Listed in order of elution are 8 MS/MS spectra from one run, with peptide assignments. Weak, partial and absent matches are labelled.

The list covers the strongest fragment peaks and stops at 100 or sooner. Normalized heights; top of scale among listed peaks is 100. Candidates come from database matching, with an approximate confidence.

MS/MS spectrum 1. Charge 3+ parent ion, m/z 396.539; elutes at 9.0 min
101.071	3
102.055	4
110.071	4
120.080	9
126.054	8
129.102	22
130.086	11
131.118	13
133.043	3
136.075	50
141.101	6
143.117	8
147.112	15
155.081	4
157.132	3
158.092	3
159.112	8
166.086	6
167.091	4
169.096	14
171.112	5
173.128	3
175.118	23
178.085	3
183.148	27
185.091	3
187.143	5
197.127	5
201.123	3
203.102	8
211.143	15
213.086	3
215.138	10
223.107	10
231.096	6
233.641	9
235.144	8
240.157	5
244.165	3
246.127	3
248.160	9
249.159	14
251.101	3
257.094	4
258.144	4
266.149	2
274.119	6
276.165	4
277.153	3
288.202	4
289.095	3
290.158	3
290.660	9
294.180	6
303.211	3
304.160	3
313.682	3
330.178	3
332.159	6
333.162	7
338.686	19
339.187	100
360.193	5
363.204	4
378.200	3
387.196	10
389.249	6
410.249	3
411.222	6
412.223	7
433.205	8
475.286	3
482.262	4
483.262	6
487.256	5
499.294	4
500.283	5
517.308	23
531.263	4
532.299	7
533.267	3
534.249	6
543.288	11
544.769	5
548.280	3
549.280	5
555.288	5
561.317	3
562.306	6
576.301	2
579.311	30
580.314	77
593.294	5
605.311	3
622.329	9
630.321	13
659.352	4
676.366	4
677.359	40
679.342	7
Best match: VDRPSVTEER
Chance of being right: 0.90
Interpreted peaks: 102.055 -> imm(E) | 158.092 -> y1-NH3 | 175.118 -> y1 | 304.160 -> y2 | 378.200 -> b7++ | 433.205 -> y3 | 487.256 -> y8++ | 534.249 -> y4 | 544.769 -> y9++ | 555.288 -> b5
Probable second peptide in the scan: IPPAYTK, 2+, precursor 395.23. Ions: 147.112 -> y1 | 211.143 -> b2 | 248.160 -> y2 | 411.222 -> y3 | 482.262 -> y4 | 579.311 -> y5 | 676.366 -> y6

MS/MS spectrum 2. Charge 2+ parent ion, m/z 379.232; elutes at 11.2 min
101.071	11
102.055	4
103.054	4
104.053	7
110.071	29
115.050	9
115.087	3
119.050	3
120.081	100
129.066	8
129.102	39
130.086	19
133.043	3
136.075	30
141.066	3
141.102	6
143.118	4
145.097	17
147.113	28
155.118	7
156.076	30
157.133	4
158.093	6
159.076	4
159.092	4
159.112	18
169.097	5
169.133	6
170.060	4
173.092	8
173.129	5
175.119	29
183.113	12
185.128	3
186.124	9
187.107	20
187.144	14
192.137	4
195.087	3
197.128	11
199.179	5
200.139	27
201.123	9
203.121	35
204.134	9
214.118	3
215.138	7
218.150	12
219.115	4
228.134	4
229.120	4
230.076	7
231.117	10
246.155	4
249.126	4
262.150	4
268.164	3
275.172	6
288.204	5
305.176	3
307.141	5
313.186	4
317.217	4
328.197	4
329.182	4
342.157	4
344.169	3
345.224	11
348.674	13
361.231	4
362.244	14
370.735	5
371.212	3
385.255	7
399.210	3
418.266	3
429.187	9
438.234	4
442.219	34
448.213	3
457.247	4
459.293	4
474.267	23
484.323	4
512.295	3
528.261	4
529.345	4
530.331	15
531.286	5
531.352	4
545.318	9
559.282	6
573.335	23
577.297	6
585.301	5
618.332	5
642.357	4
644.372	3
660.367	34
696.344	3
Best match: NIALQAK
Chance of being right: 0.80
Interpreted peaks: 101.071 -> imm(Q) | 129.102 -> y1-H2O | 130.086 -> y1-NH3 | 147.113 -> y1 | 200.139 -> a2 | 201.123 -> y2-NH3 | 218.150 -> y2 | 228.134 -> b2 | 328.197 -> y3-H2O | 329.182 -> y3-NH3 | 459.293 -> y4 | 530.331 -> y5

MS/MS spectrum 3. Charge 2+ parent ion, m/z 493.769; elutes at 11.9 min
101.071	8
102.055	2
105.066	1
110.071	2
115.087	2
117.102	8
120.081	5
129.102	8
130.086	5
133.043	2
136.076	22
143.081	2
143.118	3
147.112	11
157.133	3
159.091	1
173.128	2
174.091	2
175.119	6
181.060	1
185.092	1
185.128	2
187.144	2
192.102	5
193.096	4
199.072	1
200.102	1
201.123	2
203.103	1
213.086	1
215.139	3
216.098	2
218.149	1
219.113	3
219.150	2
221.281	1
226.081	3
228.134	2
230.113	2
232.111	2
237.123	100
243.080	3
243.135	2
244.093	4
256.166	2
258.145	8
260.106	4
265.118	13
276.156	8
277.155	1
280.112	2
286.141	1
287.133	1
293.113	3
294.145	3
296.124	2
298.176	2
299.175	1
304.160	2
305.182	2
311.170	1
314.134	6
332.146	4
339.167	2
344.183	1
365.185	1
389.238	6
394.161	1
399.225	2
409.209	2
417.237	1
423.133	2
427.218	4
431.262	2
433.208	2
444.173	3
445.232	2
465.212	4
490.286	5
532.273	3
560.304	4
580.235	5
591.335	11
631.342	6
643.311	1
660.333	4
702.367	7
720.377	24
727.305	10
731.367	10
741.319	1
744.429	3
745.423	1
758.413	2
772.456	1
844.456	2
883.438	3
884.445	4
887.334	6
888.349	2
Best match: AAIAQVEER
Chance of being right: 0.90
Interpreted peaks: 101.071 -> imm(Q) | 102.055 -> imm(E) | 115.087 -> a2 | 143.081 -> b2 | 175.119 -> y1 | 256.166 -> b3 | 287.133 -> y2-NH3 | 304.160 -> y2 | 433.208 -> y3 | 532.273 -> y4 | 643.311 -> y5-NH3 | 660.333 -> y5 | 731.367 -> y6 | 844.456 -> y7
Probable second peptide in the scan: TYETTLEK, 2+, precursor 492.75. Ions: 147.112 -> y1 | 265.118 -> b2 | 276.156 -> y2 | 389.238 -> y3 | 394.161 -> b3 | 490.286 -> y4 | 591.335 -> y5 | 720.377 -> y6 | 883.438 -> y7

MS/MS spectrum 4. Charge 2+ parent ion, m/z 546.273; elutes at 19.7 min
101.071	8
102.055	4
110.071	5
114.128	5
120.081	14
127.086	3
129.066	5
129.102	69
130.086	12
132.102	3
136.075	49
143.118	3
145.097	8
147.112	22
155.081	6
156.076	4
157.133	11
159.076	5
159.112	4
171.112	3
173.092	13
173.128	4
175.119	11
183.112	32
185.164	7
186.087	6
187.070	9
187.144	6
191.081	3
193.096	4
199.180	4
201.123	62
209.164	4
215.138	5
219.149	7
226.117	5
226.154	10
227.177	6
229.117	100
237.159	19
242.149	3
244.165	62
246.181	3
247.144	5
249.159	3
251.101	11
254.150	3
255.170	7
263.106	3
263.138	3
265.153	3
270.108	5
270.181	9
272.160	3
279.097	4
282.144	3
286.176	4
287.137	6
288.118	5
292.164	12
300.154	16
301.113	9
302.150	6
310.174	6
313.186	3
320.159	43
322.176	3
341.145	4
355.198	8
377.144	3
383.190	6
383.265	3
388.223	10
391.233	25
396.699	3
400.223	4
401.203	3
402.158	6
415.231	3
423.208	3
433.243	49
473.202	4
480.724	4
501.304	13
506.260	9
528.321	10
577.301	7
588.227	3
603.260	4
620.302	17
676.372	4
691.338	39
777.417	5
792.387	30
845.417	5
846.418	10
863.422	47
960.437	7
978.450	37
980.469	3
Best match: LDATANDFPK
Chance of being right: 0.99
Interpreted peaks: 120.081 -> imm(F) | 129.102 -> y1-H2O | 130.086 -> y1-NH3 | 145.097 -> internal AT-CO | 147.112 -> y1 | 155.081 -> internal AT-H2O | 159.076 -> internal DA-CO | 173.092 -> internal AT | 186.087 -> internal AN | 187.070 -> internal DA | 201.123 -> a2 | 226.154 -> y2-H2O | 229.117 -> b2 | 244.165 -> y2 | 270.108 -> internal DAT-H2O | 272.160 -> a3 | 282.144 -> b3-H2O | 288.118 -> internal DAT | 300.154 -> b3 | 301.113 -> internal AND | 377.144 -> internal NDF | 383.190 -> b4-H2O | 391.233 -> y3 | 396.699 -> y7++ | 401.203 -> b4 | 402.158 -> internal TAND | 423.208 -> y8-H2O++ | 480.724 -> y9-H2O++ | 506.260 -> y4 | 620.302 -> y5 | 691.338 -> y6 | 792.387 -> y7 | 845.417 -> y8-H2O | 863.422 -> y8 | 960.437 -> y9-H2O | 978.450 -> y9

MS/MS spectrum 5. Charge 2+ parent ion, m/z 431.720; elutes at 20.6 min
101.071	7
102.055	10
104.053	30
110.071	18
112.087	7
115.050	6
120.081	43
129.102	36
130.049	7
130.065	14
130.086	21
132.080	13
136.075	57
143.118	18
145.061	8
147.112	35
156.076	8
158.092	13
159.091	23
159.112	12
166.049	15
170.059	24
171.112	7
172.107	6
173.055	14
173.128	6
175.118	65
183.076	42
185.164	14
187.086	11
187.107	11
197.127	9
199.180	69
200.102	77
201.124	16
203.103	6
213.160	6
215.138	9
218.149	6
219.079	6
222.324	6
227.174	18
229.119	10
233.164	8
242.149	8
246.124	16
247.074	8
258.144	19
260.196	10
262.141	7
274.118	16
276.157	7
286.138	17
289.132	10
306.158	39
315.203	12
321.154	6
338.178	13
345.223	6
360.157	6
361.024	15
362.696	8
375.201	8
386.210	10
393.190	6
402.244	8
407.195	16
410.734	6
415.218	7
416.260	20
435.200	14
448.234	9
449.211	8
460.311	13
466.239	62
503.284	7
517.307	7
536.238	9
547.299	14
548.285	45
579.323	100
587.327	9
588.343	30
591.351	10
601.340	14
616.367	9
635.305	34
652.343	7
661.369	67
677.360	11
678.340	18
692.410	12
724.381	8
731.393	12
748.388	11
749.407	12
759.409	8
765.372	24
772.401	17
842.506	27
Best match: MDLLQDK
Chance of being right: 0.90
Interpreted peaks: 101.071 -> imm(Q) | 104.053 -> imm(M) | 129.102 -> y1-H2O | 130.086 -> y1-NH3 | 147.112 -> y1 | 219.079 -> a2 | 247.074 -> b2 | 262.141 -> y2 | 360.157 -> b3 | 503.284 -> y4 | 616.367 -> y5 | 731.393 -> y6

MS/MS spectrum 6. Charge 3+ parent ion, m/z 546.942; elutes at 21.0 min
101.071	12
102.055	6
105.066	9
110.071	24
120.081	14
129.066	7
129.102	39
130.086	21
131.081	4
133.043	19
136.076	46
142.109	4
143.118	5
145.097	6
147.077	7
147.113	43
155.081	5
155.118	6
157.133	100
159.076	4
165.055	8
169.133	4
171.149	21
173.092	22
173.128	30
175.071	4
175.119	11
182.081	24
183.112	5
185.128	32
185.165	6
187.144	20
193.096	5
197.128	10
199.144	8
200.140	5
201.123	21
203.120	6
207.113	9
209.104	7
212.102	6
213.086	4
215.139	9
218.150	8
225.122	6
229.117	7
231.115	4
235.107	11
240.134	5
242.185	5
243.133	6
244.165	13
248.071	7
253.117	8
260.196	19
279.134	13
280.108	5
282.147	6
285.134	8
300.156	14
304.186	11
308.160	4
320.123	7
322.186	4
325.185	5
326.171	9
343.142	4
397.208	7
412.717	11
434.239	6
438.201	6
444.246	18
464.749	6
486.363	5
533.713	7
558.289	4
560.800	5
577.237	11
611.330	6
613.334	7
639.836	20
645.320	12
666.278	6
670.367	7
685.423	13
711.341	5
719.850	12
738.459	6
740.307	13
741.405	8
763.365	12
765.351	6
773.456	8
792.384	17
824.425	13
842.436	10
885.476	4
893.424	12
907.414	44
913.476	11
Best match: LSC[Carbamidomethyl]GTGGMHHDLLLK
Chance of being right: 0.99
Interpreted peaks: 110.071 -> imm(H) | 129.102 -> y1-H2O | 130.086 -> y1-NH3 | 133.043 -> imm(C(cam)) | 147.113 -> y1 | 173.128 -> a2 | 183.112 -> b2-H2O | 187.144 -> y3++ | 201.123 -> b2 | 242.185 -> y2-H2O | 260.196 -> y2 | 343.142 -> b3-H2O | 486.363 -> y4 | 560.800 -> y10++ | 611.330 -> y11++ | 639.836 -> y12++ | 711.341 -> y13-NH3++ | 719.850 -> y13++ | 763.365 -> y14++
Probable second peptide in the scan: AIDFSNPEAK, 2+, precursor 546.27. Ions: 185.128 -> b2 | 218.150 -> y2 | 300.156 -> b3 | 444.246 -> y4 | 558.289 -> y5 | 645.320 -> y6 | 792.384 -> y7 | 907.414 -> y8

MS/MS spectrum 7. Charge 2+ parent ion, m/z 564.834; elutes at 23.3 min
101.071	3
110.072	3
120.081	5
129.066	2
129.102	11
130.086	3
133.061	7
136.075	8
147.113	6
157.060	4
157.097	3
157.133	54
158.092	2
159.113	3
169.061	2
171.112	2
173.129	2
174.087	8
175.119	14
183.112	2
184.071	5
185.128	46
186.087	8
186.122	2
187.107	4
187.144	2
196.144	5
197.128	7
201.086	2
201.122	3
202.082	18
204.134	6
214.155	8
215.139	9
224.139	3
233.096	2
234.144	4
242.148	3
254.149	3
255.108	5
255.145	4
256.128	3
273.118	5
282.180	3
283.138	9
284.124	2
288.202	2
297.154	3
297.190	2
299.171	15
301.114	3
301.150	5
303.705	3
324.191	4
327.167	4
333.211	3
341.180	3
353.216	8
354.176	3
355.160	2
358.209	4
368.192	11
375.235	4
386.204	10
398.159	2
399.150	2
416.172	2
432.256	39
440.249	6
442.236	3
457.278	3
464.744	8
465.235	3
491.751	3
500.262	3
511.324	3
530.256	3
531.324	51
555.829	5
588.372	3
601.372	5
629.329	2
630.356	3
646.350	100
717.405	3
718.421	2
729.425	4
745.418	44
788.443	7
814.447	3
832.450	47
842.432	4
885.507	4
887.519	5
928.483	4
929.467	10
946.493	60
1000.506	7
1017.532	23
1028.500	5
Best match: QIVAEVGVVSK
Chance of being right: 0.90
Interpreted peaks: 101.071 -> a1 | 129.102 -> y1-H2O | 130.086 -> y1-NH3 | 147.113 -> y1 | 214.155 -> a2 | 224.139 -> b2-H2O | 234.144 -> y2 | 242.148 -> b2 | 324.191 -> b3-NH3 | 333.211 -> y3 | 555.829 -> precursor-H2O++ | 588.372 -> y6 | 717.405 -> y7 | 788.443 -> y8 | 887.519 -> y9
Probable second peptide in the scan: LANSVDVGSLR, 2+, precursor 565.81. Ions: 175.119 -> y1 | 185.128 -> b2 | 288.202 -> y2 | 299.171 -> b3 | 375.235 -> y3 | 386.204 -> b4 | 432.256 -> y4 | 531.324 -> y5 | 646.350 -> y6 | 745.418 -> y7 | 832.450 -> y8 | 946.493 -> y9 | 1017.532 -> y10

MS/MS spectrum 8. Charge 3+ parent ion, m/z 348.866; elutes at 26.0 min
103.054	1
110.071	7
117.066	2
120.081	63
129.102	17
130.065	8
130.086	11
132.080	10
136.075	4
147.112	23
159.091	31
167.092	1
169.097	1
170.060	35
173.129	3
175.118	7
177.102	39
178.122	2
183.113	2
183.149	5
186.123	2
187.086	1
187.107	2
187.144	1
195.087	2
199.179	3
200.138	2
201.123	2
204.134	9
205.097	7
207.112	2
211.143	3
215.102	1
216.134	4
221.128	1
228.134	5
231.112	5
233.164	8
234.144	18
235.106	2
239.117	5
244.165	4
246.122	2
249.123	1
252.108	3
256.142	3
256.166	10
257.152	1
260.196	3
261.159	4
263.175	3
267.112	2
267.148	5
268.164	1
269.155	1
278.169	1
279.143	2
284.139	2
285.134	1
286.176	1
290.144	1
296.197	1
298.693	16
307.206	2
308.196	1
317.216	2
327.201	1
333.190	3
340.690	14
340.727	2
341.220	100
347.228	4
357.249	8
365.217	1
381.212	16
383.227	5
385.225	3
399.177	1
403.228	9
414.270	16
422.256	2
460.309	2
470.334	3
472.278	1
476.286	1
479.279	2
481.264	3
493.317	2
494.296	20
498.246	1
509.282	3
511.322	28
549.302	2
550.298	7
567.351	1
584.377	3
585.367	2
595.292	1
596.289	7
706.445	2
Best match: SGGHFVISIK
Chance of being right: 0.99
Interpreted peaks: 110.071 -> imm(H) | 117.066 -> a2 | 120.081 -> imm(F) | 129.102 -> y1-H2O | 130.086 -> y1-NH3 | 147.112 -> y1 | 260.196 -> y2 | 284.139 -> b6-H2O++ | 347.228 -> y3 | 422.256 -> y7++ | 460.309 -> y4 | 479.279 -> y9++ | 706.445 -> y6

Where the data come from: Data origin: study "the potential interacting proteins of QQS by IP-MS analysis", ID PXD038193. The sample derives from Arabidopsis thaliana. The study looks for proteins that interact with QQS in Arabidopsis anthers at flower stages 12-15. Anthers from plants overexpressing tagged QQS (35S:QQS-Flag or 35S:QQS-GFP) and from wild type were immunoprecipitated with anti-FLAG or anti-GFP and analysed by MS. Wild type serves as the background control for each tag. Sample conditions: material: anthers; time: flower stage 12-15; genotype: wild type; extract: anti-FLAG immunoprecipitation. Digest: trypsin. Mass spectrometer LTQ, fragmentation HCD.